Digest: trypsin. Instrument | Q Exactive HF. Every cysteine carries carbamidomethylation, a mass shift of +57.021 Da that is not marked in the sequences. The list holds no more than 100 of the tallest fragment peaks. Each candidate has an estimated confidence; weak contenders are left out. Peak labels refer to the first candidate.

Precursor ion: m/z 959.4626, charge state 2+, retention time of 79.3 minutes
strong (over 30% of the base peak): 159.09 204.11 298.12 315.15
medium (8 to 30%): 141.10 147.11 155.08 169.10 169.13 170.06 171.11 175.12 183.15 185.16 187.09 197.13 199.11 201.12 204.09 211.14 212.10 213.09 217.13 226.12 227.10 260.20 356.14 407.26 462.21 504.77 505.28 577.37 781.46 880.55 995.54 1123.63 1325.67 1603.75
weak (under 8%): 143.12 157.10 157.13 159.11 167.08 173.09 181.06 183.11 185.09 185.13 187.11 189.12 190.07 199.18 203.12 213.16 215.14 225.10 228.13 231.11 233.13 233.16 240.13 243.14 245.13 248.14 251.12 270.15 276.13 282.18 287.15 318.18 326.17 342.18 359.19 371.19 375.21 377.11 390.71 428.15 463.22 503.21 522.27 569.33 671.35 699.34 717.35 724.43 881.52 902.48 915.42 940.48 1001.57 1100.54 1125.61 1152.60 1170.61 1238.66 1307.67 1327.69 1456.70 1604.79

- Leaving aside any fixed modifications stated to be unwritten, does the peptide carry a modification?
  No, there is none to report.

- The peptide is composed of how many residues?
  17 residues in total.

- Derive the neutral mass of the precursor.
  Applying (m/z − 1.00728) × 2 yields 1916.911 Da.

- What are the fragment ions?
  y1 147.11
y2 260.20
y3 407.26
y5 577.37
y6 724.43
y7 781.46
y9 995.54
y11 1123.63
y12 1238.66
y13 1325.67
y14 1456.70
y15 1603.75
b2 315.15
b3 462.21
y13-H2O 1307.67
b2-NH3 298.12
a2 287.15
immonium W 159.09

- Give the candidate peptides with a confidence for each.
  WQFMSDGADVGFGIFLK 99%

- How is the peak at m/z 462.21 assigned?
  The peak at m/z 462.21 is assigned to b3, which represents the first 3 residues (WQF), charge 1+.

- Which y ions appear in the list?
  y1, y2, y3, y5, y6, y7, y9, y11, y12, y13, y14 and y15.

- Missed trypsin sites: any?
  None.

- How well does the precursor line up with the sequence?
  Since the calculated m/z is 959.4638, the error works out to -1.3 ppm.